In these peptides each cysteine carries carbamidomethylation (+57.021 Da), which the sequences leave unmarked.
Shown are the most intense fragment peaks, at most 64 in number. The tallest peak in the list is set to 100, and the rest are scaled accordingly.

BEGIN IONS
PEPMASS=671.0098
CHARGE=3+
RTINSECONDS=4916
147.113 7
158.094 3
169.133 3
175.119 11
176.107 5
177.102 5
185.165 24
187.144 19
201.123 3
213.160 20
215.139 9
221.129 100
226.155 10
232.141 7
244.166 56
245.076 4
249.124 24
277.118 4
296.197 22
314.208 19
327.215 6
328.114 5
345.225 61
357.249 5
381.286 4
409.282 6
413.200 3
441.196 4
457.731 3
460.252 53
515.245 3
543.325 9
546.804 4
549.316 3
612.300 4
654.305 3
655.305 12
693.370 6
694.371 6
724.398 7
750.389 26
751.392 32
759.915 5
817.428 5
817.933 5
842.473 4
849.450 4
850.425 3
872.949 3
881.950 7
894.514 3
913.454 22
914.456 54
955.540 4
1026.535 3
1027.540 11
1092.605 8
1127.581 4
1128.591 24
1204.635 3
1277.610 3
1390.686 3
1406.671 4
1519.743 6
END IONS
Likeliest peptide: TFEDAGAGAVHLEDQLLPK
Certainty: 0.99
Modifications: none; Monoisotopic mass: 2010.0058 Da; Bonds covered: 9 of 18; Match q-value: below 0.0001; Protein match: Methylisocitrate lyase (Pden_1346, A1B1Q6); Location: 110-128; Protein's organism: Paracoccus denitrificans; Observed mass: 2010.008 Da
Annotated peaks:
- 147.113: y(1)
- 244.166: y(2)
- 357.249: y(3)
- 955.540: y(8)
- 1092.605: y(9)
- 546.804: y(9)^2+
- 724.398: y(14)^2+
- 759.915: y(15)^2+
- 817.428: y(16)^2+
- 881.950: y(17)^2+
- 249.124: b(2)
- 226.155: y(2)-H2O
- 872.949: y(17)-H2O^2+
- 221.129: a(2)
- 817.933: y(16)^2+ isotope
Probably mixed in: LVTIYGGSGFLGR (2+), giving y(1) 175.119, b(2) 213.160, y(2) 232.141, b(3) 314.208, y(3) 345.225, y(5) 549.316, y(7) 693.370, y(8) 750.389, y(9) 913.454, y(10) 1026.535, y(11) 1127.581

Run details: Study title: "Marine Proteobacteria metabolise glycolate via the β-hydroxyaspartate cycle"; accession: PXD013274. organism=Paracoccus denitrificans PD1222. The digestion used trypsin. Spectra were acquired on Q Exactive.